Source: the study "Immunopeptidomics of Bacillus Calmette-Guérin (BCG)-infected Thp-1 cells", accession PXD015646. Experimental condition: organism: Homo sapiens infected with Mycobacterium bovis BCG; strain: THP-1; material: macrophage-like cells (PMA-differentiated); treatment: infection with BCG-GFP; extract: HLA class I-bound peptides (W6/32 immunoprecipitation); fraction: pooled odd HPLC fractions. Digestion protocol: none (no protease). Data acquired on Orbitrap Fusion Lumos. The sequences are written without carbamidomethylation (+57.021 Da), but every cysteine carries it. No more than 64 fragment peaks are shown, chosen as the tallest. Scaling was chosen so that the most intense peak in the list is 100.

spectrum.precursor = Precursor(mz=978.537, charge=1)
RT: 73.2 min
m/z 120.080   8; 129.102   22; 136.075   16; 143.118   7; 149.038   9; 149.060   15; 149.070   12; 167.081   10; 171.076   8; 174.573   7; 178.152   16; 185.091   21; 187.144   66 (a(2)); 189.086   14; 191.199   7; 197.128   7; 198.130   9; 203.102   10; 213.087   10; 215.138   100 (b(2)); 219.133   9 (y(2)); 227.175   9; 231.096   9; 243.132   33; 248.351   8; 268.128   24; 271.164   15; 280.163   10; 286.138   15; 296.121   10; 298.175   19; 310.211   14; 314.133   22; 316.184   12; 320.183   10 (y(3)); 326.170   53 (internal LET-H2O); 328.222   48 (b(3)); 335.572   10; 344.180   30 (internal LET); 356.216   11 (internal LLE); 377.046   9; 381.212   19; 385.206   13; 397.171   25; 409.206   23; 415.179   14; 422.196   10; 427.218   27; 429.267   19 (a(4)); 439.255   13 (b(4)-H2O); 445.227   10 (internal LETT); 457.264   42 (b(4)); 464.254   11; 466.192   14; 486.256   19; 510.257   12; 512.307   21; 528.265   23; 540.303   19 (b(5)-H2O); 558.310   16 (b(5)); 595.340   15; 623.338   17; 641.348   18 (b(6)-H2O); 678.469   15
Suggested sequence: TLLETTTSL (confidence 99%)
Calculated monoisotopic mass: 977.5281 Da; Matched intensity: 40%; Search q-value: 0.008; Source protein: Vacuolar protein sorting-associated protein 8 homolog (VPS8, Q8N3P4); Location: 1223-1231